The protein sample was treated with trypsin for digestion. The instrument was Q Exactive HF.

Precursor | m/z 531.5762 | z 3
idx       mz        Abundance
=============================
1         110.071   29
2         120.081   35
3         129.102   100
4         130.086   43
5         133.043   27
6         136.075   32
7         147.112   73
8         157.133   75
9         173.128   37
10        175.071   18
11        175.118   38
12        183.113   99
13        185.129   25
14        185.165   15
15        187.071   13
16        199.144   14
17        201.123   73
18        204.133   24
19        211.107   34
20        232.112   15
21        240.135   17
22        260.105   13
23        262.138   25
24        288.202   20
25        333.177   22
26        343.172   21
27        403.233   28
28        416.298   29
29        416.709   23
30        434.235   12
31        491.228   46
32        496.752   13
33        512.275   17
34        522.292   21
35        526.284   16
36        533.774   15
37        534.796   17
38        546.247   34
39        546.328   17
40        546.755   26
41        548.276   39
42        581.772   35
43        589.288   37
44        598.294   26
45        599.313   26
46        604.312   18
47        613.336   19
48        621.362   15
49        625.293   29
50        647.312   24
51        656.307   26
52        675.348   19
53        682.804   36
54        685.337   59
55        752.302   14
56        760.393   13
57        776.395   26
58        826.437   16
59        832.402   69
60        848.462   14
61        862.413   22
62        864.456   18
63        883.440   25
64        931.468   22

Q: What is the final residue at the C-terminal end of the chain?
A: R, that is, arginine.

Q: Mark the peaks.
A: 110.07 = imm(H), 120.08 = imm(F), 133.04 = imm(C(cam)), 175.12 = y1, 201.12 = a2, 211.11 = b2-H2O, 343.17 = y6++, 416.71 = y7++, 434.24 = y4, 546.25 = y9++, 548.28 = y5, 581.77 = y10++, 625.29 = y11++, 682.80 = y12++, 685.34 = y6, 832.40 = y7, 931.47 = y8

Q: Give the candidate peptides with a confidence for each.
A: EVDSAC(cam)VFHNASTR (99%)

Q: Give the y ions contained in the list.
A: y1, y4, y5, y6, y7, y8, y9, y10, y11 and y12.